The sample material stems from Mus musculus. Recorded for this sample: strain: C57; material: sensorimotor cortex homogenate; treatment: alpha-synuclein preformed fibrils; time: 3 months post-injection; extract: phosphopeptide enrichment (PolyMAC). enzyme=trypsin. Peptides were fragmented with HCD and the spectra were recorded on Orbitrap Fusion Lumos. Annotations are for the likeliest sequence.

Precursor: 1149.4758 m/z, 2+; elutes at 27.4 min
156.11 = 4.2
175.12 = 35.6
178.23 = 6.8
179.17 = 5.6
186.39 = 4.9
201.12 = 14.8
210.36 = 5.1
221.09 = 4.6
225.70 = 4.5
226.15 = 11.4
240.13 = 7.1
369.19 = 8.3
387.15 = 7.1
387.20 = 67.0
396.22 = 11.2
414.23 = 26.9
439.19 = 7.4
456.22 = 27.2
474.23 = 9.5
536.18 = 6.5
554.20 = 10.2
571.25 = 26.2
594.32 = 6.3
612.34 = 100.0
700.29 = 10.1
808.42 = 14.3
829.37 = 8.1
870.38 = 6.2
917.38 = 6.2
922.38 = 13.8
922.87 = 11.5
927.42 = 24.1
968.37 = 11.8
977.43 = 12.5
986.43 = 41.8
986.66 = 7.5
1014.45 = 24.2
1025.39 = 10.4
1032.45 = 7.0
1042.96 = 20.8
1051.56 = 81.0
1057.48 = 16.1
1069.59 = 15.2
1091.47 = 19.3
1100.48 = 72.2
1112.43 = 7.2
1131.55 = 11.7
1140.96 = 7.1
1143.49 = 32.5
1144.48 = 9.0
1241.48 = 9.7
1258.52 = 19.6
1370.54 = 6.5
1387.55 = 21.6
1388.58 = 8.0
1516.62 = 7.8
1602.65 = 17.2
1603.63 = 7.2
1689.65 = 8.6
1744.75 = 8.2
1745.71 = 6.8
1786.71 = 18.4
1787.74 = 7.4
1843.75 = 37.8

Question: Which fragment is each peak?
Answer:
175.12 → y1
201.12 → a2
369.19 → y3-H2O
387.20 → y3
396.22 → b4-H2O
414.23 → b4
456.22 → y4-H3PO4
536.18 → y4-H2O
554.20 → y4
571.25 → y5-H3PO4
700.29 → y6-H3PO4
870.38 → y8-H3PO4
922.38 → y18-H3PO4²⁺
927.42 → y9-H3PO4
968.37 → y8
986.43 → y19-H3PO4²⁺
1014.45 → y10-H3PO4
1025.39 → y9
1042.96 → y20-H3PO4²⁺
1057.48 → b10
1100.48 → p-H3PO4²⁺
1112.43 → y10
1140.96 → p-NH3²⁺
1143.49 → y11-H3PO4
1241.48 → y11
1258.52 → y12-H3PO4
1387.55 → y13-H3PO4
1602.65 → y15-H3PO4
1744.75 → b17
1843.75 → y18-H3PO4

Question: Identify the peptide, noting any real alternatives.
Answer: DLKGPSSQEDESGGLEDS(+79.97)PDR (0.99)

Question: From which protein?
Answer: Band 4.1-like protein 1 (Epb41l1, Q9Z2H5), residues 660 to 680.

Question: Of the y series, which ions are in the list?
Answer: y1, y3, y4, y8, y9, y10 and y11.